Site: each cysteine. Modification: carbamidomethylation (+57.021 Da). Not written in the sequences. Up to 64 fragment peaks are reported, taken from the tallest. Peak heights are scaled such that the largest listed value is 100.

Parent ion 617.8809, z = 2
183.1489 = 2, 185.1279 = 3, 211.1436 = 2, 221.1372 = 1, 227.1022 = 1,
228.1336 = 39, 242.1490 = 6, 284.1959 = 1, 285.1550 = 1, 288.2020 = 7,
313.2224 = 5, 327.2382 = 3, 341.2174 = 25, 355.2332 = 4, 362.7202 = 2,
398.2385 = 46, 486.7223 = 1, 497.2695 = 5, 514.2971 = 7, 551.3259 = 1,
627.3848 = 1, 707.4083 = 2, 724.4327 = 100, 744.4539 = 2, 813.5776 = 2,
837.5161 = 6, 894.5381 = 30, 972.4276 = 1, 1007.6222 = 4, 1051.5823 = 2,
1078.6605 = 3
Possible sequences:
1. [+43.0058]-LALGIPLPELR (confidence 0.99)
Modified residues: carbamylation on the N-terminus
Formula: C57H99N15O15
Monoisotopic mass: 1233.7445 Da
Precursor error: +2.2 ppm
Share of listed intensity explained: 96%
Bonds covered: 8 of 10
Assignments:
IP-CO internal 183.1489
AL internal 185.1279
IP internal 211.1436
PE internal 227.1022
b2 228.1336
ALG internal 242.1490
LGI internal 284.1959
y2 288.2020
a3 313.2224
b3 341.2174
ALGI internal 355.2332
y6 2+ 362.7202
b4 398.2385
y4-NH3 497.2695
y4 514.2971
y5 627.3848
y6-NH3 707.4083
y6 724.4327
y7 837.5161
y8 894.5381
y9 1007.6222
y10 1078.6605

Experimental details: This one is from Homo sapiens. Experimental condition: strain: BT-474; material: cultured breast cancer cells; extract: full proteome, hydrophilic strong anion exchange fractionation; fraction: 5. Protein digestion was performed with trypsin. Precursor fragmentation: HCD.